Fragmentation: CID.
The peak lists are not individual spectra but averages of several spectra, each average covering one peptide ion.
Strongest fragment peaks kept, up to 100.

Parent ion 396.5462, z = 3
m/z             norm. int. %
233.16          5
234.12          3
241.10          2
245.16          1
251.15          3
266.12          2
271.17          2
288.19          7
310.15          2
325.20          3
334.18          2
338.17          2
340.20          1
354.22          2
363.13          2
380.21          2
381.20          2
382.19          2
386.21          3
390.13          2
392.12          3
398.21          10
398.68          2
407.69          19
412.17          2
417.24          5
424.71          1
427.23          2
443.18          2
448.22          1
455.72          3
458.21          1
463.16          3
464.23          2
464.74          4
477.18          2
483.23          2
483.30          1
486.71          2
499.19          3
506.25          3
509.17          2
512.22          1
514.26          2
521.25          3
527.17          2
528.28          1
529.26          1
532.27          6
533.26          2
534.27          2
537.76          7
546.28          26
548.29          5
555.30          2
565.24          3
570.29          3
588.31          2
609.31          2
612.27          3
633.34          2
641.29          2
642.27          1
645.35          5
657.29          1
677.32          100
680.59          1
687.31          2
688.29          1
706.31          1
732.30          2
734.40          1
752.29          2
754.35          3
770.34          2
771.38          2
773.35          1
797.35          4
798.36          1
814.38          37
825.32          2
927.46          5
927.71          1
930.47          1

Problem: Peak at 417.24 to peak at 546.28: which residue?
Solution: Gap of 129.04 observed, consistent with residue mass 129.04 for glutamate (E).

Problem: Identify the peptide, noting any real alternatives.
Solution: IFLHMEEIR
Match confidence: near certain

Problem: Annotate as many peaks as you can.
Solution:
288.19	y2
417.24	y3
546.28	y4
677.32	y5
814.38	y6
407.69	y6²⁺
927.46	y7
464.23	y7²⁺
537.76	y8²⁺
771.38	b6
271.17	y2-NH3
529.26	y4-NH3
797.35	y6-NH3
398.68	y6-H2O²⁺
455.72	y7-NH3²⁺
233.16	a2
251.15	int LH
382.19	int LHM
390.13	int MEE
398.21	int FLH

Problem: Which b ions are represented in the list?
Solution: b6.

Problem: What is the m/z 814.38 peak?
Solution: m/z 814.38 is assigned as y6, that is, the last 6 residues (HMEEIR), charge 1+.

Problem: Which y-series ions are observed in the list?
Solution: y2, y3, y4, y5, y6, y7 and y8.